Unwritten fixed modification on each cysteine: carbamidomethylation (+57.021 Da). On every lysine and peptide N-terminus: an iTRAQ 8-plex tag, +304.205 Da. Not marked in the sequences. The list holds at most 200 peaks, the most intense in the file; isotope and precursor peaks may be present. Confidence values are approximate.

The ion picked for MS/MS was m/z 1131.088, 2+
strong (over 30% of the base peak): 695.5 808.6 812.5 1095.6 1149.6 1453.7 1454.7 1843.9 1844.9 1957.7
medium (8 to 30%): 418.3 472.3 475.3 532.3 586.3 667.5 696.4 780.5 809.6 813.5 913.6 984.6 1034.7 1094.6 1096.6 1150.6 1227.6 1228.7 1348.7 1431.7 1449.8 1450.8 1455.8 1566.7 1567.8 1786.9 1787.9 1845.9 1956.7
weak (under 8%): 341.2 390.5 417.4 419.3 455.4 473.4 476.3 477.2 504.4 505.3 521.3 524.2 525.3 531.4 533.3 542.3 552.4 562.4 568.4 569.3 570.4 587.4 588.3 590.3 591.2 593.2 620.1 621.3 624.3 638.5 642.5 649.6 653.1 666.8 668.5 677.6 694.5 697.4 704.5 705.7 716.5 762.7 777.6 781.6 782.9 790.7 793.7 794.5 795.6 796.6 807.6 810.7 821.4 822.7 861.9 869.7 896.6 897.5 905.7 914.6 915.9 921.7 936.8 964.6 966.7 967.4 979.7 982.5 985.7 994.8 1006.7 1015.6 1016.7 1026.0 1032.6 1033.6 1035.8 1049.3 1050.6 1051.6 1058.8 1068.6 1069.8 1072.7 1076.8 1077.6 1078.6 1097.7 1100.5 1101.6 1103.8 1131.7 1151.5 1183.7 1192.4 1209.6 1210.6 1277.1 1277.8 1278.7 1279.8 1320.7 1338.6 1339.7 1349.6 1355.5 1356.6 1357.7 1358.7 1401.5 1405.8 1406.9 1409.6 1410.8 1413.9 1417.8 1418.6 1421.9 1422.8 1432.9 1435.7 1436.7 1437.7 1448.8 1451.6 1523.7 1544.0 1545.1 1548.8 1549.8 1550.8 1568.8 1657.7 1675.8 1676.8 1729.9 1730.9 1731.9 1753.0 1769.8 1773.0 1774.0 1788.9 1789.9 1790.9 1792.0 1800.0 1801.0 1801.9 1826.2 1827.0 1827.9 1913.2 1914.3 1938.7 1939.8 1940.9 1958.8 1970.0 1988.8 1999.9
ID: LGGYLPEDQATPENPTVR
Posterior probability: 99%
Modifications: only the fixed ones
Calculated mass: 2260.1642 Da
Matched intensity: 72%
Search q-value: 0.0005
Neutral mass: 2260.161 Da
Residues the ladder does not order: P12-E13, P15-R18
Fragment ions: a1 (390.5); b1 (418.3); b1 isotope (419.3); y4 (472.3); y4 isotope (473.4); b2 (475.3); b2 isotope (476.3); b3 (532.3); b3 isotope (533.3); y5-NH3 (569.3); y5-NH3 isotope (570.4); y5 (586.3); y5 isotope (587.4); a4 (667.5); b4 (695.5); b4 isotope (696.4); a5 (780.5); b5 (808.6); b5 isotope (809.6); y7 (812.5); y7 isotope (813.5); y8 (913.6); y8 isotope (914.6); y9 (984.6); y9 isotope (985.7); b7 (1034.7); b7 isotope (1035.8); y10-H2O (1094.6); b8 (1149.6); b8 isotope (1150.6); y11 (1227.6); y11 isotope (1228.7); b9 (1277.8); b9 isotope (1278.7); y12-H2O (1338.6); b10 (1348.7); b10 isotope (1349.6); y12 (1356.6); b11-H2O (1431.7); y13-H2O (1435.7); b11 (1449.8); b11 isotope (1450.8); y13 (1453.7); y13 isotope (1454.7); y14 (1566.7); y14 isotope (1567.8); b13 (1675.8); b13 isotope (1676.8); y15 (1729.9); y15 isotope (1730.9); y16 (1786.9); y16 isotope (1787.9); b14 (1789.9); b14 isotope (1790.9); y17 (1843.9); y17 isotope (1844.9)

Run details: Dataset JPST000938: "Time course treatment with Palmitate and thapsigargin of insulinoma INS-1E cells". The material is from Rattus rattus. Experimental condition: material: INS-1E insulinoma cells; strain: INS-1E. Proteolytic enzyme: trypsin. These are CID spectra acquired on LTQ Orbitrap Velos. Low-resolution MS/MS; allow 0.5 m/z on fragment masses.